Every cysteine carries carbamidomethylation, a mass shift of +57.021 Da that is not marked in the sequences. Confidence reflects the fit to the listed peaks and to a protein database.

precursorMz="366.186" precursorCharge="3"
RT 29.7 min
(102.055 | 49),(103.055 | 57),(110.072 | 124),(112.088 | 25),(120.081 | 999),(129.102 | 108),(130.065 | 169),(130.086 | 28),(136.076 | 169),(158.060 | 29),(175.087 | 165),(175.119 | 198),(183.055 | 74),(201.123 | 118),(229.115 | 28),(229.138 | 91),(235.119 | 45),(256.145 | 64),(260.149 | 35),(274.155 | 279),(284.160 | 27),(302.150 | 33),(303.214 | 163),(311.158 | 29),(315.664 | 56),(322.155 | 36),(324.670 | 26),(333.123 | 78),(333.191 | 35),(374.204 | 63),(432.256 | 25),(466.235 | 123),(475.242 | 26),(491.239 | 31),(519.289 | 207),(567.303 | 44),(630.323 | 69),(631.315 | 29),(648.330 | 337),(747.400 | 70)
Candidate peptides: {"FW(ox)VESEKR": 0.90}
Monoisotopic mass: 1095.5349 Da; Matched intensity: 65%; Cleavages seen: 7 of 7; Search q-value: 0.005; Neutral mass: 1095.536 Da; Residues the ladder does not order: none
What each peak is:
175.12 → y1
303.21 → y2
432.26 → y3
519.29 → y4
260.15 → y4 2+
648.33 → y5
324.67 → y5 2+
747.40 → y6
374.20 → y6 2+
475.24 → y7 2+
630.32 → y5-H2O
315.66 → y5-H2O 2+
466.24 → y7-H2O 2+
322.16 → a2
274.16 → internal W(ox)V-CO
302.15 → internal W(ox)V
102.06 → imm(E)
112.09 → imm(R-NH3)
120.08 → imm(F)

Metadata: Digestion enzyme: trypsin. Spectra were recorded on Q Exactive HF using HCD fragmentation.